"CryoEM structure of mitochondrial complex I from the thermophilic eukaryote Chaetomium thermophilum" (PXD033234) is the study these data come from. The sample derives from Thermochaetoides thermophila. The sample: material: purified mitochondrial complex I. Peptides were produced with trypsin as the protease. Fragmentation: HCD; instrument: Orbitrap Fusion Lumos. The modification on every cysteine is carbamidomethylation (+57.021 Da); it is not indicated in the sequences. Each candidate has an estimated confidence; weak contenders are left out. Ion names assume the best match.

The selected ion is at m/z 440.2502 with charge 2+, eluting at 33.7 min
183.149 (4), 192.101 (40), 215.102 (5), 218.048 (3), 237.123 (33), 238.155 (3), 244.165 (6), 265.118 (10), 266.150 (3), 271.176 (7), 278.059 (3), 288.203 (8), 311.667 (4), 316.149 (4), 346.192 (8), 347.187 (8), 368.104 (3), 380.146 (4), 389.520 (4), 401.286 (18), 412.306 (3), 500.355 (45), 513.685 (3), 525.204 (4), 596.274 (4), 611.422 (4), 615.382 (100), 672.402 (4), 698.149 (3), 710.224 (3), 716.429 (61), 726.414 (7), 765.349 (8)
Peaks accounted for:
215.102: int DV
237.123: a2
265.118: b2
271.176: y2-NH3
288.203: y2
316.149: int TDV
380.146: b3
401.286: y3
500.355: y4
615.382: y5
716.429: y6
Peptide matches:
1. YTDVLLR, secure
Modifications: none | Monoisotopic mass: 878.4862 Da | Share of listed intensity explained: 69% | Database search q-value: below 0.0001 | Species: Chaetomium thermophilum | Measured neutral mass: 878.486 Da